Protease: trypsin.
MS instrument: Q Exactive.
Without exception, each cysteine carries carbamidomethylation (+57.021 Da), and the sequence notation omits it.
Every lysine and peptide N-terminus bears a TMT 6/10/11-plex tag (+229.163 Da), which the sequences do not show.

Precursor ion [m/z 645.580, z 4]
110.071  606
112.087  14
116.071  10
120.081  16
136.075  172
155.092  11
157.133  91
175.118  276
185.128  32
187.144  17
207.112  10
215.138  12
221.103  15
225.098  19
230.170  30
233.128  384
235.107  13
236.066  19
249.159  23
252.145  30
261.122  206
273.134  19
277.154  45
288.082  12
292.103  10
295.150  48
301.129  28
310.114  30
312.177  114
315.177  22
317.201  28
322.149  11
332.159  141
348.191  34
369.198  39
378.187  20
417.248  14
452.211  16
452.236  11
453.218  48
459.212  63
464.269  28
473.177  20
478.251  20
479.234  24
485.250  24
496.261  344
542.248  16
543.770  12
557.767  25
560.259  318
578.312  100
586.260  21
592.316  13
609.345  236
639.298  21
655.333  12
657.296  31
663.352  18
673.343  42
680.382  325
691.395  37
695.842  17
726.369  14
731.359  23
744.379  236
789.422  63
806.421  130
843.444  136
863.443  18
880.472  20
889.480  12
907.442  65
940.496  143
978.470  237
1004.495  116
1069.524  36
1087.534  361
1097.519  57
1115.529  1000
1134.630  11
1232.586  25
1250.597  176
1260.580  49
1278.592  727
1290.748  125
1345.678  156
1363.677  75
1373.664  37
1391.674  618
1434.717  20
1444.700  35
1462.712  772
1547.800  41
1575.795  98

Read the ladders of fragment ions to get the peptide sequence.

From precursor m/z 645.580 and charge 4+, the neutral mass comes to 2578.291 Da.

With water plus a proton (19.018) as the starting point, the y ladder from the C-terminus reads:
y1 175.118: +156.100 = R
y2 312.177: +137.059 = H
y3 459.212: +147.035 = M(+15.99)
y4 560.259: +101.047 = T
y5 673.343: +113.084 = L/I
y6 744.379: +71.036 = A
y7 907.442: +163.063 = Y
y8 1004.495: +97.053 = P
Going from the last y ion to the whole peptide (MH+): 1574.80 = a stretch that the mass alone does not identify

The b series is read from the N-terminus and starts from a proton (1.007):
b1 317.201: +316.194 = S with the terminal +229.16
b2 464.269: +147.068 = F
b3 578.312: +114.043 = N
b4 691.395: +113.083 = L/I
b5 806.421: +115.026 = D
b6 863.443: +57.022 = G
b7 978.470: +115.027 = D
b8 1115.529: +137.059 = H
b9 1278.592: +163.063 = Y
b10 1391.674: +113.082 = L/I
b11 1462.712: +71.038 = A
b12 1575.795: +113.083 = L/I

Answer: the peptide is SFNIDGDHYLAIPYAITM(+15.99)HR, with calculated mass 2578.284 Da. These steps cannot tell L from I.

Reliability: very strong, 99%
Peaks accounted for: 110.07 is imm(H), 112.09 is imm(R-NH3), 120.08 is imm(F), 136.08 is imm(Y), 157.13 is int LA-CO, 175.12 is y1, 185.13 is int LA, 187.14 is int IT-CO, 207.11 is int YA-CO, 215.14 is int IT, 230.17 is tag ion, 233.13 is int PY-CO, 235.11 is int YA, 249.16 is int YL-CO, 261.12 is int PY, 273.13 is int HY-CO, 277.15 is int YL, 288.08 is int DGD, 295.15 is y2-NH3, 301.13 is int HY, 310.11 is int GDH, 312.18 is y2, 317.20 is b1, 332.16 is int PYA, 348.19 is int YLA, 459.21 is y3, 464.27 is b2, 473.18 is int GDHY, 485.25 is int HYLA, 496.26 is y4-CH4SO, 542.25 is y4-H2O, 560.26 is y4, 578.31 is b3, 609.35 is y5-CH4SO, 655.33 is y5-H2O, 673.34 is y5, 680.38 is y6-CH4SO, 691.40 is b4, 726.37 is y6-H2O, 744.38 is y6, 806.42 is b5, 843.44 is y7-CH4SO, 863.44 is b6, 907.44 is y7, 940.50 is y8-CH4SO, 978.47 is b7, 1004.50 is y8, 1087.53 is a8, 1097.52 is b8-H2O, 1115.53 is b8, 1250.60 is a9, 1260.58 is b9-H2O, 1278.59 is b9, 1363.68 is a10, 1373.66 is b10-H2O, 1391.67 is b10, 1434.72 is a11, 1444.70 is b11-H2O, 1462.71 is b11, 1547.80 is a12, 1575.80 is b12